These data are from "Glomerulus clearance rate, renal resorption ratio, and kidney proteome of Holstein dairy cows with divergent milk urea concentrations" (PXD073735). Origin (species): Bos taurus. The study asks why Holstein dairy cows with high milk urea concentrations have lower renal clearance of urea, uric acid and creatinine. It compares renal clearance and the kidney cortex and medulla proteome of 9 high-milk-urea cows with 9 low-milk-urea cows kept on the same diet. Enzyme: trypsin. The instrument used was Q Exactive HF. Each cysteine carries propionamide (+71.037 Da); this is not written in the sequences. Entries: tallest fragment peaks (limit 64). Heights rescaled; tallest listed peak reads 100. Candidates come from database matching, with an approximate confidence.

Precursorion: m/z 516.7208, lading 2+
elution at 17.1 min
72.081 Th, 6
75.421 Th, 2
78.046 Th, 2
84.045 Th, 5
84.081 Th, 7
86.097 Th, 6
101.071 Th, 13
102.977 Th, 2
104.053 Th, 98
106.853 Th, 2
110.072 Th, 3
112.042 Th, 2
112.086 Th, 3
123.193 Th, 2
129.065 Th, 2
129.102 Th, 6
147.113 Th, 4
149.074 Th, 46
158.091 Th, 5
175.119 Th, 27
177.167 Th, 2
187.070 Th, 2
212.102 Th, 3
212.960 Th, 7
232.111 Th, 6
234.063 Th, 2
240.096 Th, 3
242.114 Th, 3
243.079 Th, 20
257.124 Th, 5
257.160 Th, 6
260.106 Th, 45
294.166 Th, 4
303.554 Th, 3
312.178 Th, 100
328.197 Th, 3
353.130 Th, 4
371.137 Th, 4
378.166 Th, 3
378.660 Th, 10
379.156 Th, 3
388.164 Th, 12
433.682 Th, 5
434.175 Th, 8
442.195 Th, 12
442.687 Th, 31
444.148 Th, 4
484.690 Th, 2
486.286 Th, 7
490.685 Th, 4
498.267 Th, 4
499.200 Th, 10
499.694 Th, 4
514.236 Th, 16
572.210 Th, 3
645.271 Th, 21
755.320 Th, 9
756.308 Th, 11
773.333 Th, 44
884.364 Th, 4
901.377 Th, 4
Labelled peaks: 175.12 -> y1 | 312.18 -> y2 | 514.24 -> y4 | 645.27 -> y5 | 773.33 -> y6 | 260.11 -> b2 | 388.16 -> b3 | 158.09 -> y1-NH3 | 294.17 -> y2-H2O | 755.32 -> y6-H2O | 756.31 -> y6-NH3 | 378.17 -> y6-H2O++ | 378.66 -> y6-NH3++ | 884.36 -> y7-NH3 | 442.20 -> y7-H2O++ | 442.69 -> y7-NH3++ | 243.08 -> b2-NH3 | 371.14 -> b3-NH3 | 232.11 -> a2 | 257.12 -> internal-QQ | 84.05 -> imm. Q-NH3 | 101.07 -> imm. Q | 104.05 -> imm. M | 110.07 -> imm. H | 112.09 -> imm. R-NH3
Top candidate: MQQMSDHR (0.99)
Modifications: none
Calculated monoisotopic mass: 1031.4277 Da
Mass error: -0.6 ppm
Share of listed intensity explained: 73%
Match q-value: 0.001
Cleavage: one end was not made by the enzyme